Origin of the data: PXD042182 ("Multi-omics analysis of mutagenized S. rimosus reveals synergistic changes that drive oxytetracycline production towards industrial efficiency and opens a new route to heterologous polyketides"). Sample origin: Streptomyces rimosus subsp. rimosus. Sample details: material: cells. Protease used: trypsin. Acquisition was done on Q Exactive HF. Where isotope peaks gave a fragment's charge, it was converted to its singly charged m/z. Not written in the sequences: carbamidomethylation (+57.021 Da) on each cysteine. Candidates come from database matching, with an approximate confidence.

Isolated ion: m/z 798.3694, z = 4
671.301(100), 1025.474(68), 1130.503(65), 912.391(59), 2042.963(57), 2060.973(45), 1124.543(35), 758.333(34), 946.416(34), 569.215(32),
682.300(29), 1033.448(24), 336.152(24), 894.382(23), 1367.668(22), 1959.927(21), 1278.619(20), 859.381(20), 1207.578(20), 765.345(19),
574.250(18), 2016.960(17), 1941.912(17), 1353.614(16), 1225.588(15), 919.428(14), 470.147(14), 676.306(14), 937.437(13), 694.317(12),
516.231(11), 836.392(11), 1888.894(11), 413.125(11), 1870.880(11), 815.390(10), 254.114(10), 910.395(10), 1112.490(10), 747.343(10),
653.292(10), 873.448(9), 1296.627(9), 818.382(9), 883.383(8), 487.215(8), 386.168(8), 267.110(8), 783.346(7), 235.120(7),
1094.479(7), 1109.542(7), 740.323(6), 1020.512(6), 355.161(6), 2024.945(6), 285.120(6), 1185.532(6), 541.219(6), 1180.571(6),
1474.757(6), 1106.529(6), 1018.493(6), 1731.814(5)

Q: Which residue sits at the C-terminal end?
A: Histidine [H].

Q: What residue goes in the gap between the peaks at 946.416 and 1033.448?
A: The spacing comes out at 87.032. That corresponds to serine (S), residue mass 87.032.

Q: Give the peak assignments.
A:
235.120,PH internal
267.110,y2-H2O+
285.120,y2+
336.152,y6++
386.168,y3+
413.125,b3+
470.147,b4+
487.215,y4+
516.231,PSTTE internal
541.219,a5+
569.215,b5+
574.250,y5+
653.292,y6-H2O+
671.301,y6+
682.300,b6+
740.323,y7-H2O+
758.333,y7+
783.346,b7+
859.381,y8+
894.382,b8-H2O+
912.391,b8+
946.416,y9+
1025.474,b9+
1033.448,y10+
1106.529,b10-H2O+
1112.490,y11-H2O+
1124.543,b10+
1130.503,y11+
1207.578,b11-H2O+
1225.588,b11+
1278.619,b12-H2O+
1296.627,b12+
1367.668,b13+
1870.880,b18-H2O+
1888.894,b18+
1941.912,b19-H2O+
1959.927,b19+
2042.963,b20-H2O+
2060.973,b20+

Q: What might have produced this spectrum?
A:
#1 DCHGVLTELVTAAPHEGTATPSSTSPSTTEH 0.99